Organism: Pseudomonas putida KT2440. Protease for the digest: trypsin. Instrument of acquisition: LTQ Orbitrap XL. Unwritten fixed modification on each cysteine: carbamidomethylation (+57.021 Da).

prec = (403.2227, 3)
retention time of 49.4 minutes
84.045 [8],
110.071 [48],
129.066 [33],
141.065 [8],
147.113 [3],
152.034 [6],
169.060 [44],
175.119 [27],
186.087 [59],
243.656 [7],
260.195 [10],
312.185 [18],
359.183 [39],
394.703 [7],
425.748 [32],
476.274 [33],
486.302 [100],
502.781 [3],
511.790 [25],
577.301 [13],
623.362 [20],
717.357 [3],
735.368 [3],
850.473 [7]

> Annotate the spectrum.
175.119 = y1 +R, 486.302 = y4 +PIT, 243.656 = y4^2+, 623.362 = y5 +H, 312.185 = y5^2+, 425.748 = y8^2+ +GGL, 476.274 = y9^2+ +T, 511.790 = y10^2+ +A, 186.087 = b2 +GQ, 502.781 = y10-18^2+, 169.060 = b2-17, 84.045 = immonium Q-17, 110.071 = immonium H

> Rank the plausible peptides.
GQATGGLHPITR
Assignment confidence: 99%